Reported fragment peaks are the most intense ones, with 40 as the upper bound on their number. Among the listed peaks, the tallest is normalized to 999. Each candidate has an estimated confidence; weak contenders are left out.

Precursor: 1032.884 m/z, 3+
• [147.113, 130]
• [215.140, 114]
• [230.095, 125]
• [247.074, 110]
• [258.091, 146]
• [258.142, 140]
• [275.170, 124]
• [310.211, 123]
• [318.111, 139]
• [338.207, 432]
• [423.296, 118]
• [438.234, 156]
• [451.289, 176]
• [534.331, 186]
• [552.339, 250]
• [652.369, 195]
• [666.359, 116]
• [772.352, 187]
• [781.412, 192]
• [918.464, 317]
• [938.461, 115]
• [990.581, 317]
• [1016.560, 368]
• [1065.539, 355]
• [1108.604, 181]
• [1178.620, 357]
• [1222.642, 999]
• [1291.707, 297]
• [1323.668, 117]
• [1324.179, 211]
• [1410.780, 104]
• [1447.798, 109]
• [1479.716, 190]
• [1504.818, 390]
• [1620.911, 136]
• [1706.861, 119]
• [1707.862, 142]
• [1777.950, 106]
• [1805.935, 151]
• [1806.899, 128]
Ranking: {"[-17.0265]-QLLLTADDRVNPC[+57.0215]IGGVILFHETLYQK": "almost certain"}
Modifications: cyclisation to pyroglutamate on the N-terminus and carbamidomethylation on C13 | Intensity explained: 84% | Cleavages seen: 19 of 26 | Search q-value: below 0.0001 | Protein match: Fructose-bisphosphate aldolase A (ALDOA, P04075) | Observed mass: 3095.630 Da
Identified fragments: {"b11": 1222.64, "b3": 338.21, "y13": 1504.82, "b19^2+": 1016.56, "y9": 1178.62, "y8": 1065.54, "y7": 918.46, "y10": 1291.71, "b5": 552.34, "y23^2+ 13C": 1324.18, "y5": 652.37, "y6": 781.41, "b13": 1479.72, "b5-H2O": 534.33, "b10": 1108.60, "b4": 451.29, "y3": 438.23, "b17": 1805.94, "internal PC[+57.0215]": 258.09, "b16 13C": 1707.86, "y2-NH3": 258.14, "y1": 147.11, "internal PC[+57.0215]-CO": 230.10, "y2": 275.17, "a3": 310.21, "b16": 1706.86, "a4": 423.30, "y23^2+": 1323.67, "internal LT": 215.14, "y12": 1447.80, "y15": 1777.95}

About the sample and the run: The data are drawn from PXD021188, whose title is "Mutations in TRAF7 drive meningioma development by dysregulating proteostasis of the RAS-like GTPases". The sample originates from Homo sapiens. The digest was prepared with trypsin. Acquired on Q Exactive HF.